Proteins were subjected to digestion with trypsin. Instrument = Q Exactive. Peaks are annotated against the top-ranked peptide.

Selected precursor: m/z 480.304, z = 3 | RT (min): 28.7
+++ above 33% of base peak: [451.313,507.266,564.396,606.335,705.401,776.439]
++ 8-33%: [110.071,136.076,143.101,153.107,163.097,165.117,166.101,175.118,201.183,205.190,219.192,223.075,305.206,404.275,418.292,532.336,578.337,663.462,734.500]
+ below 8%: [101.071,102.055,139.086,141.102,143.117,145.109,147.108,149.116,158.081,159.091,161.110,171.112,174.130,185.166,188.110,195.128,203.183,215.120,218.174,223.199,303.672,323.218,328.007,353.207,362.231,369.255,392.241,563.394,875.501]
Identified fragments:
y1: 451.313
y2: 564.396
y3: 663.462
y4: 734.500
b1: 392.241
b2: 507.266
b3: 606.335
b4: 705.401
b5: 776.439
b6: 875.501
a3: 578.337
int VA-28: 143.117
int VA: 171.112
Peptide candidates:
#1 [iTRAQ8plex]-SDVVAVLK[iTRAQ8plex] (0.99)
Modifications: an iTRAQ 8-plex tag on the N-terminus and an iTRAQ 8-plex tag on K8 | Formula: C51[13C]14H115N15[15N]2O18 | Intensity explained: 54% | Bonds covered: 7 of 7 | Observed mass: 1437.890 Da | Order taken from the database: none